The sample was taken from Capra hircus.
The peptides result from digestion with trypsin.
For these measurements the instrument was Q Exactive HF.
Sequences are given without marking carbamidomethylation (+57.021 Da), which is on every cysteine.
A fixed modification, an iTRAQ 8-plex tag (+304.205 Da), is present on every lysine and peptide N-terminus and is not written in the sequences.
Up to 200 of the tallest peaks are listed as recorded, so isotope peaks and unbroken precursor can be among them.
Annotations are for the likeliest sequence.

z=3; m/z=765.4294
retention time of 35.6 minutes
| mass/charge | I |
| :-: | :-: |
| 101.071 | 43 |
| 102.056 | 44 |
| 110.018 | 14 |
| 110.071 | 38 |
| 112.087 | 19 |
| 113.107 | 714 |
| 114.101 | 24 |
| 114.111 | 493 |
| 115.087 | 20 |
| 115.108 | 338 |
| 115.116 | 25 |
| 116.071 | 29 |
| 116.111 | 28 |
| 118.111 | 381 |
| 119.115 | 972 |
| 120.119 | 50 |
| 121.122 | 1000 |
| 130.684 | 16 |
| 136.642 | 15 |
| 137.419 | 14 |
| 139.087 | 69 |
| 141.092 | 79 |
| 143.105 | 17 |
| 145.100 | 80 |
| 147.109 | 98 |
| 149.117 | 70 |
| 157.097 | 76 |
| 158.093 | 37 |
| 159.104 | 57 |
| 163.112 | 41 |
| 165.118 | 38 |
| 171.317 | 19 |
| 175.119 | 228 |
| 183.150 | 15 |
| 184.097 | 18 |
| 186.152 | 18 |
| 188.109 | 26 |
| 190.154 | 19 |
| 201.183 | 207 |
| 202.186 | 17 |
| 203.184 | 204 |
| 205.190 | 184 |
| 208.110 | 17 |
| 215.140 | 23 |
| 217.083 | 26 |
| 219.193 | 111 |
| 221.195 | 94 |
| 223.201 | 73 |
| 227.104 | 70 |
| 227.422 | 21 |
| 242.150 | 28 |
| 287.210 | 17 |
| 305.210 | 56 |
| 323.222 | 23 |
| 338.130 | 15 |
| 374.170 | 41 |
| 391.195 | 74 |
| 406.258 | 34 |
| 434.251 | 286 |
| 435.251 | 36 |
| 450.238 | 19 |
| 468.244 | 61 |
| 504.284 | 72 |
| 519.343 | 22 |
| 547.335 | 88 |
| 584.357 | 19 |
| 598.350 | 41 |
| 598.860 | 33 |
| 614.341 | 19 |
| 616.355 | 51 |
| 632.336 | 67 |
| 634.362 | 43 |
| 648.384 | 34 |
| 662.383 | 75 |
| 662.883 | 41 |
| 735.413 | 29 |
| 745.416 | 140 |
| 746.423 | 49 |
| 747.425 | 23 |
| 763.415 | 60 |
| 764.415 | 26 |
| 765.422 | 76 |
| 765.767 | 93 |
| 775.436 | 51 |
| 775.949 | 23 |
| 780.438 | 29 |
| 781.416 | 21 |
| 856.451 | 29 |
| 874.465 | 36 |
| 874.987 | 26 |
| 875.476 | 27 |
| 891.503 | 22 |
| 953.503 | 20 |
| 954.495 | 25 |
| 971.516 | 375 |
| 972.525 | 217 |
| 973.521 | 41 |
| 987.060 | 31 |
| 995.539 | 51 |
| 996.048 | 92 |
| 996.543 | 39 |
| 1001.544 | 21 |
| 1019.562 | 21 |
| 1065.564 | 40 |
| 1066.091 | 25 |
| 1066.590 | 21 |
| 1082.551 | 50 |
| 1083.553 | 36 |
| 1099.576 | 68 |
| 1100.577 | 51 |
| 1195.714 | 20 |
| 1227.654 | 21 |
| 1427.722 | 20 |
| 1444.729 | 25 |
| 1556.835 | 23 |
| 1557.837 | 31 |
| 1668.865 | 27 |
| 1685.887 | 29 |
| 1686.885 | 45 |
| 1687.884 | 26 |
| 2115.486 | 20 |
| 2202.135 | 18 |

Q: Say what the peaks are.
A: 175.119 -> y1 +R; 391.195 -> y3 +SE; 504.284 -> y4 +I; 632.336 -> y5 +Q; 745.416 -> y6 +L; 874.465 -> y7 +E; 971.516 -> y8 +P; 1099.576 -> y9 +Q; 434.251 -> b1 +E; 547.335 -> b2 +L; 634.362 -> b3 +S; 763.415 -> b4 +E; 1195.714 -> b5 +K; 598.350 -> b5(2+); 662.383 -> b6(2+) +Q; 775.436 -> b8(2+) +PE; 996.048 -> b12(2+); 158.093 -> y1-NH3; 374.170 -> y3-NH3; 856.451 -> y7-H2O; 953.503 -> y8-H2O; 954.495 -> y8-NH3; 1082.551 -> y9-NH3; 616.355 -> b3-H2O; 987.060 -> b12-H2O(2+); 406.258 -> a1; 519.343 -> a2; 217.083 -> internal SE; 227.104 -> internal PE; 242.150 -> internal LQ; 468.244 -> internal QPEL; 101.071 -> imm. Q; 102.056 -> imm. E; 112.087 -> imm. R-NH3; 305.210 -> tag ion; 113.107 -> reporter; 114.111 -> reporter; 115.108 -> reporter; 115.116 -> reporter; 116.111 -> reporter; 118.111 -> reporter; 119.115 -> reporter; 120.119 -> reporter; 121.122 -> reporter; 435.251 -> b1 M+1; 662.883 -> b6(2+) M+1; 746.423 -> y6 M+1; 747.425 -> y6 M+2; 764.415 -> b4 M+1; 875.476 -> y7 M+1; 972.525 -> y8 M+1; 973.521 -> y8 M+2; 996.543 -> b12(2+) M+1; 1083.553 -> y9-NH3 M+1; 1100.577 -> y9 M+1

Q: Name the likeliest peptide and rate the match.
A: ELSEKQPELQISER
Estimated confidence: secure

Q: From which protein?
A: Deoxynucleoside triphosphate triphosphohydrolase SAMHD1 (A0A8C2SH29), residues 254 to 267; the same sequence is also encoded elsewhere (other genes: 7).

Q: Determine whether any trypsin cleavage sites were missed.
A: Cleavage was missed after K5, for a total of 1.